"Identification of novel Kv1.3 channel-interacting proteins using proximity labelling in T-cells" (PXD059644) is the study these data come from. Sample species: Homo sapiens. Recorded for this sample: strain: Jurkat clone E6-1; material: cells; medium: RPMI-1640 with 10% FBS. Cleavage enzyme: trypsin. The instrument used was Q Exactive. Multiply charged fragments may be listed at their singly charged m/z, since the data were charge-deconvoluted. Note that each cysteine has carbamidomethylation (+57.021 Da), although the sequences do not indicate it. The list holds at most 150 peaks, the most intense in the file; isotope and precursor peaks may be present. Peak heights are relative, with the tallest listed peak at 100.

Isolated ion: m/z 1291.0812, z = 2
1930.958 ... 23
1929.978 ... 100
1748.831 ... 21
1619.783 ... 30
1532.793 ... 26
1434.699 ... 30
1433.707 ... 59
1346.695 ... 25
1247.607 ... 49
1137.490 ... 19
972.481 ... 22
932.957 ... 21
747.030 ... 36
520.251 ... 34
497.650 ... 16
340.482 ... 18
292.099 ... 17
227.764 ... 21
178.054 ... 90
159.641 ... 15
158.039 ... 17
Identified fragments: 292.099 [b3], 520.251 [y6], 972.481 [y10], 1247.607 [y13], 1433.707 [y15], 1434.699 [y15 isotope], 1532.793 [y16], 1929.978 [y20]
Proposed peptide: M(ox)SGECAPNVSVSVSTSHTTISGGGSR
Estimated confidence: strong, 90%
Formula: C101H169N33O42S2
Monoisotopic mass: 2580.1544 Da
Share of listed intensity explained: 49%
Species: Homo sapiens
Stretches of unproven order: M1-G3, E4-A6, P7-S10, S12-V13, S14-S16, H17-I20, S21-R26